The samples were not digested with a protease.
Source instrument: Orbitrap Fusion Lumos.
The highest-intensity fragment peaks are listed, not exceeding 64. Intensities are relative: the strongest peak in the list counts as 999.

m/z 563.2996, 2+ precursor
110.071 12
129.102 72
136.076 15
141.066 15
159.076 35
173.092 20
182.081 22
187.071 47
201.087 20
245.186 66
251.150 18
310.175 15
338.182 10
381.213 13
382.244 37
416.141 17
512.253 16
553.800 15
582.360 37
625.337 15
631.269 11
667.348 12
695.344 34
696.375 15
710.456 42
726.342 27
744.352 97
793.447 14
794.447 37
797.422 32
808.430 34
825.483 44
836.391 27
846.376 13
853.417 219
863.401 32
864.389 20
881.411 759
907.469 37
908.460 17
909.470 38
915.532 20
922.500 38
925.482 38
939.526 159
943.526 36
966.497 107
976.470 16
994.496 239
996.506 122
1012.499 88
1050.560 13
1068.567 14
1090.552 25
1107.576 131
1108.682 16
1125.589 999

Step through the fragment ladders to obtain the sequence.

From precursor m/z 563.2996 and charge 2+, the neutral mass comes to 1124.585 Da.

y series | from C-terminus | start H2O + H+ (19.018):
y2 245.186: +226.168 = perhaps L/I + L/I
y3 382.244: +137.058 = H
y5 582.360: +200.116 = perhaps L/I + S, or T + V (order unknown)
y6 710.456: +128.096 = K
y7 825.483: +115.027 = D
y8 939.526: +114.043 = N
y9 1068.567: +129.041 = E
From the end of the y ladder to the whole peptide (MH+): 57.02 = G

b series, N-terminal end first, starting from the mass of a proton (1.007):
b ion 187.071: +186.064 = perhaps W, or A + D, or E + G (order unknown)
b ion 416.141: +229.070 = perhaps D + N (order unknown)
b ion 631.269: +215.128 = perhaps K + S (order unknown)
b ion 744.352: +113.083 = L/I
b ion 881.411: +137.059 = H
b ion 994.496: +113.085 = L/I
MH+ - H2O - last b ion: 113.09 = L/I

Across the two ladders, b 631.269 to the complement of y 582.360: 87.03 = S

matched_peptide = GENDKSLHLL; calculated_mass = 1124.583 Da. The ladders do not distinguish L from I.

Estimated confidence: 99%
Interpreted peaks:
110.071	immonium H
159.076	a(2)
187.071	b(2)
245.186	y(2)
251.150	internal LH
338.182	internal SLH
382.244	y(3)
416.141	b(4)
582.360	y(5)
631.269	b(6)
710.456	y(6)
726.342	b(7)-H2O
744.352	b(7)
825.483	y(7)
853.417	a(8)
863.401	b(8)-H2O
864.389	b(8)-NH3
881.411	b(8)
922.500	y(8)-NH3
939.526	y(8)
966.497	a(9)
994.496	b(9)
1050.560	y(9)-H2O
1068.567	y(9)
1125.589	precursor
Probably co-isolated: AEQTALMAKY, 2+, precursor 563.29. Ions: y(1) 182.081, b(2) 201.087, y(2) 310.175, y(3) 381.213, y(4) 512.253, y(5) 625.337, y(6) 696.375, y(7) 797.422, y(8) 925.482